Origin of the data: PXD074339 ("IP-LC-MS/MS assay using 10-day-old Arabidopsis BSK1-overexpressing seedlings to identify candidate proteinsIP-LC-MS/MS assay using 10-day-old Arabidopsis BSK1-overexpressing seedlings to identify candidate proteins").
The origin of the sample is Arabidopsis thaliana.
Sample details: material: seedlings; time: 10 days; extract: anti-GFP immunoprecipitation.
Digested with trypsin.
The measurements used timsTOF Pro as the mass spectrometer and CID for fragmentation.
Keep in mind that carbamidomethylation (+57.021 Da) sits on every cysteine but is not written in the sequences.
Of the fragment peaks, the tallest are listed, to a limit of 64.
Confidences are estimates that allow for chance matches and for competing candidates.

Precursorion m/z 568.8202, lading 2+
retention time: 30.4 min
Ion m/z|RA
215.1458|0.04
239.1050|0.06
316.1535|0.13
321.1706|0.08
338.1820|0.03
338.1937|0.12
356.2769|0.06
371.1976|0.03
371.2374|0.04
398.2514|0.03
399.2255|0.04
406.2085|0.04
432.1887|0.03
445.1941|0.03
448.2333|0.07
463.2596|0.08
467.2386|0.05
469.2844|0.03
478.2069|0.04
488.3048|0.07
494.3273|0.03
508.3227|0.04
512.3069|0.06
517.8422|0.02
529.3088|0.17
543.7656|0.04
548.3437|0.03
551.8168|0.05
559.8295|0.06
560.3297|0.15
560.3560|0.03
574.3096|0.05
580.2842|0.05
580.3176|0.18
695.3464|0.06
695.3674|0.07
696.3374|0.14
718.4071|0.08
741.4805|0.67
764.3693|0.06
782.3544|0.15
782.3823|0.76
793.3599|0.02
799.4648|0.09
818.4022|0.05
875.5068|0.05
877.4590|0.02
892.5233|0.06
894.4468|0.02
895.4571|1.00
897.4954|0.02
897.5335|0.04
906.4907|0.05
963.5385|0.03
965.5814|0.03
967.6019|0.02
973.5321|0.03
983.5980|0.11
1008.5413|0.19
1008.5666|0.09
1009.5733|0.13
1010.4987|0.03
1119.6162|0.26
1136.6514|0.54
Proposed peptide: KLLSDLEYR (99%)
Modified residues: none
Molecular formula: C51H85N13O16
Monoisotopic mass: 1135.6237 Da
Precursor error: +1.9 ppm
Intensity explained: 29%
Bond coverage: 6 of 8
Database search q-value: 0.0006
Stretches of unproven order: L6-E7, Y8-R9
What each peak is: 338.1820: y2, 580.3176: y4, 695.3464: y5, 782.3544: y6, 895.4571: y7, 448.2333: y7^2, 1008.5413: y8, 799.4648: b7, 764.3693: y6-18, 877.4590: y7-18, 316.1535: int(LSD), 445.1941: int(SDLE)